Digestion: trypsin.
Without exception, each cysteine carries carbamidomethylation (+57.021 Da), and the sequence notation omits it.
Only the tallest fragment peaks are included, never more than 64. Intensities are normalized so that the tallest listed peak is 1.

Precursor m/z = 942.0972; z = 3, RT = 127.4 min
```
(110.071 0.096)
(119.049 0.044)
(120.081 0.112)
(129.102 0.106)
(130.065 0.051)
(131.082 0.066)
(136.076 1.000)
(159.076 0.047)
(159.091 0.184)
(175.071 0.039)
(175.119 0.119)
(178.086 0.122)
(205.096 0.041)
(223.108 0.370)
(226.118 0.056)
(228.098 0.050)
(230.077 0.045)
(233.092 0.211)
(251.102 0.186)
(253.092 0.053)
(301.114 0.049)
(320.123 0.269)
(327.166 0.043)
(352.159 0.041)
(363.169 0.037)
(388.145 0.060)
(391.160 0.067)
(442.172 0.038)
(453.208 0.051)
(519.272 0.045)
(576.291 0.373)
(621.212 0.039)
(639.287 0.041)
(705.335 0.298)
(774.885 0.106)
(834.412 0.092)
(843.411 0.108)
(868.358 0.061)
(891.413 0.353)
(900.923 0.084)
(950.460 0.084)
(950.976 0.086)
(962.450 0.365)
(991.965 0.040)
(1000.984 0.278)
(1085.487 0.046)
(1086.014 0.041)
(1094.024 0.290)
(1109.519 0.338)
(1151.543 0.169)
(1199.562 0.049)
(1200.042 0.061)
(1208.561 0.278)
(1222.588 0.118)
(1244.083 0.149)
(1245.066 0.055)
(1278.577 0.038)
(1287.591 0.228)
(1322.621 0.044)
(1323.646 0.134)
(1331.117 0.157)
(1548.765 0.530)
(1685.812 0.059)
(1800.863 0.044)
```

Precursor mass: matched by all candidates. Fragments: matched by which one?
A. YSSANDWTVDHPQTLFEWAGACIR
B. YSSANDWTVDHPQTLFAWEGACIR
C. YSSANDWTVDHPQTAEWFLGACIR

Choose B, YSSANDWTVDHPQTLFAWEGACIR. Number of matched b and y ions: 22 for A, 24 for B and 20 for C.

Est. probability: 99%
Interpreted peaks:
| m/z | ion |
|---|---|
| 110.07 | Imm-H |
| 120.08 | Imm-F |
| 131.08 | int SA-CO |
| 136.08 | Imm-Y |
| 159.08 | int SA |
| 159.09 | Imm-W |
| 175.07 | int SS |
| 175.12 | y1 |
| 223.11 | a2 |
| 226.12 | int PQ |
| 230.08 | int ND |
| 233.09 | b2-H2O |
| 251.10 | b2 |
| 253.09 | int DH |
| 301.11 | int AND |
| 320.12 | b3-H2O |
| 327.17 | int PQT |
| 352.16 | int VDH |
| 388.15 | int SAND |
| 391.16 | b4-H2O |
| 453.21 | int TVDH |
| 519.27 | y4 |
| 576.29 | y5 |
| 621.21 | b6-NH3 |
| 705.34 | y6 |
| 774.89 | y13++ |
| 834.41 | y14-H2O++ |
| 843.41 | y14++ |
| 891.41 | y7 |
| 900.92 | y15++ |
| 950.46 | y16++ |
| 962.45 | y8 |
| 1000.98 | y17++ |
| 1094.02 | y18++ |
| 1109.52 | y9 |
| 1151.54 | y19++ |
| 1199.56 | y20-H2O++ |
| 1200.04 | y20-NH3++ |
| 1208.56 | y20++ |
| 1222.59 | y10 |
| 1244.08 | y21++ |
| 1278.58 | y22-H2O++ |
| 1287.59 | y22++ |
| 1323.65 | y11 |
| 1331.12 | y23++ |
| 1548.77 | y13 |
| 1685.81 | y14 |
| 1800.86 | y15 |